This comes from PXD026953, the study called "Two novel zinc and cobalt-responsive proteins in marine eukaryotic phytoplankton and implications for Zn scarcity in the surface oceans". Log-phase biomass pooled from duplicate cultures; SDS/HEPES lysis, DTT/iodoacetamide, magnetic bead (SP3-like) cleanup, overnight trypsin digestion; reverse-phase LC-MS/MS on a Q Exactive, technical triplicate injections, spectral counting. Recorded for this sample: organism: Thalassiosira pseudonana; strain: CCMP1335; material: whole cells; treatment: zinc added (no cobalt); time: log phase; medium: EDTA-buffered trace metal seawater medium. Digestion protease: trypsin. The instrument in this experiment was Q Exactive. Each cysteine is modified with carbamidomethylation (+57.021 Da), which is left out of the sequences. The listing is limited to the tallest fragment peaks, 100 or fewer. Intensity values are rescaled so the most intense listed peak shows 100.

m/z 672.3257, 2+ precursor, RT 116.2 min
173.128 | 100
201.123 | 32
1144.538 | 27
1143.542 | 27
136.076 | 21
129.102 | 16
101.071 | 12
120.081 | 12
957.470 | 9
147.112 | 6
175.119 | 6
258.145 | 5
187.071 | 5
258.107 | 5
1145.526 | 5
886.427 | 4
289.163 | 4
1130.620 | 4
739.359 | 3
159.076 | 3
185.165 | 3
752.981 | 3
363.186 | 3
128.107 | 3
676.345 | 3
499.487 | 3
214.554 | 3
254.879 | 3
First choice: TVGEAFTQFTDK, confident, 99%
Molecular formula: C60H90N14O21
Share of listed intensity explained: 82%
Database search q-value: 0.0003
From protein: Uncharacterized protein (THAPSDRAFT_261275, B8BTT8)
Position in protein: 2-13
Order not shown by the fragments: T1-V2, T7-F9, T10-D11
Annotated peaks: 101.071 -> immonium Q, 120.081 -> immonium F, 129.102 -> y1-H2O+, 147.112 -> y1+, 159.076 -> int GE-CO, 173.128 -> a2+, 187.071 -> int GE, 201.123 -> b2+, 258.107 -> int GEA, 258.145 -> b3+, 363.186 -> y3+, 739.359 -> y6+, 886.427 -> y7+, 957.470 -> y8+, 1143.542 -> y10+, 1144.538 -> y10+ iso1